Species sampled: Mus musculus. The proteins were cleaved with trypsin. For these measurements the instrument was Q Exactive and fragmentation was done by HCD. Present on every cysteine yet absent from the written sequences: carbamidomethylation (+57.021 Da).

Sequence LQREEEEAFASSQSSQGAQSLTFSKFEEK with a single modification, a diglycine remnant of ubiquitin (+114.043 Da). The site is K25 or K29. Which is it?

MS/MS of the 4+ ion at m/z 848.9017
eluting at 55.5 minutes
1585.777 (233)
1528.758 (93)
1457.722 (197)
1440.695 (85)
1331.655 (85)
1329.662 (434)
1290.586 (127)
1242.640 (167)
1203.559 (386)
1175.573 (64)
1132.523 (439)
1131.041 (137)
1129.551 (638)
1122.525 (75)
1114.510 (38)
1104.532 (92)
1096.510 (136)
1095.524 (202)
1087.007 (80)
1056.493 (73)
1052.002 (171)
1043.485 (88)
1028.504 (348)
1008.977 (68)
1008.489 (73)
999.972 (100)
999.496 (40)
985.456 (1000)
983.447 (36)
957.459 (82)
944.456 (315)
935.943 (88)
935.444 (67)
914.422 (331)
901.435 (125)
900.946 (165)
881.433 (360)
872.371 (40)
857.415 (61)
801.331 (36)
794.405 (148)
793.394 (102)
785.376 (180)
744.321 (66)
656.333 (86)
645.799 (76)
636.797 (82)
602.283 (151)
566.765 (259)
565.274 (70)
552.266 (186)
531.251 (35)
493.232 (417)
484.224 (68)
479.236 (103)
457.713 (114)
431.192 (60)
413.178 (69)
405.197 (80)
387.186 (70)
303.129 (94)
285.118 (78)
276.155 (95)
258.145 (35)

Take y2 at 276.155, y3 at 405.197 and y4 at 552.266: this evidence fits K25 and not K29. So it is K25: LQREEEEAFASSQSSQGAQSLTFSK(+114.04)FEEK.

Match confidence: 99%
Ions assigned:
985.456,b8
1129.551,y8
1132.523,b9
1329.662,y10
493.232,b8^2+
1203.559,b10
881.433,y6
1028.504,y7
914.422,b7
944.456,y16^2+
566.765,b9^2+
1585.777,y13
1095.524,y19^2+
1457.722,y11
552.266,y4
785.376,b6
1052.002,y18^2+
1242.640,y9
900.946,y15^2+
602.283,b10^2+
794.405,y5
1131.041,y20^2+
1290.586,b11
457.713,b7^2+
793.394,y13^2+
999.972,y17-NH3^2+
276.155,y2
303.129,int SSQ
1528.758,y12
1104.532,a9
1043.485,y18-NH3^2+
935.943,y16-NH3^2+
656.333,b5
1440.695,y11-NH3
957.459,a8
636.797,b11-H2O^2+
405.197,y3
1087.007,y19-NH3^2+
285.118,int SSQ-H2O
645.799,b11^2+
1122.525,y20-NH3^2+
1008.489,y17^2+
387.186,y3-H2O
565.274,y8^2+
484.224,b8-H2O^2+
935.444,y16-H2O^2+
1175.573,a10
857.415,y14^2+
1114.510,b9-H2O
258.145,y2-H2O